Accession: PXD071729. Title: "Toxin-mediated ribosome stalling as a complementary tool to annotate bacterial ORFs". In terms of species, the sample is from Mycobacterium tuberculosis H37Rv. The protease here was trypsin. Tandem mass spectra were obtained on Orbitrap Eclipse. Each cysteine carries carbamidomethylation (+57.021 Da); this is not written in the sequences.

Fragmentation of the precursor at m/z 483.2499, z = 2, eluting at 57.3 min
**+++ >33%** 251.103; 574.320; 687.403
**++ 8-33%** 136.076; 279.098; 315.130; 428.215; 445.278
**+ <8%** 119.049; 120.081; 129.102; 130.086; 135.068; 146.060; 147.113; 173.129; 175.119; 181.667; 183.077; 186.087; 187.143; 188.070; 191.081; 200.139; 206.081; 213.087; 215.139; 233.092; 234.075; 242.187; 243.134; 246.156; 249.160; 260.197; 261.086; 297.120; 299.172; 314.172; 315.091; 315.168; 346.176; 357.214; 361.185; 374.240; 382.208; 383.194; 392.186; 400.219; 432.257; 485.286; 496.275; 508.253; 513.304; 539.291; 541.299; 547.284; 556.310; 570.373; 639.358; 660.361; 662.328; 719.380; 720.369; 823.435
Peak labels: 147.113 y1, 260.197 y2, 374.240 y3, 445.278 y4, 574.320 y5, 687.403 y6, 279.098 b2, 392.186 b3, 129.102 y1-18, 130.086 y1-17, 242.187 y2-18, 357.214 y3-17, 556.310 y5-18, 261.086 b2-18, 251.103 a2, 186.087 int. AN, 215.139 int. IE-28, 243.134 int. IE, 297.120 int. EAN-18, 299.172 int. ANL, 314.172 int. IEA, 315.130 int. EAN, 428.215 int. IEAN, 136.076 Y immonium
Putative peptide: DYIEANLK
Estimated confidence: near certain
Next best: none found
Chemical formula: C43H68N10O15; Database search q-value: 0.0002; Protein: Small ribosomal subunit protein uS13 (rpsM, P9WH61); Protein positions: 58-65; Precursor neutral mass: 964.485 Da; Residues whose order the peaks leave open: D1-Y2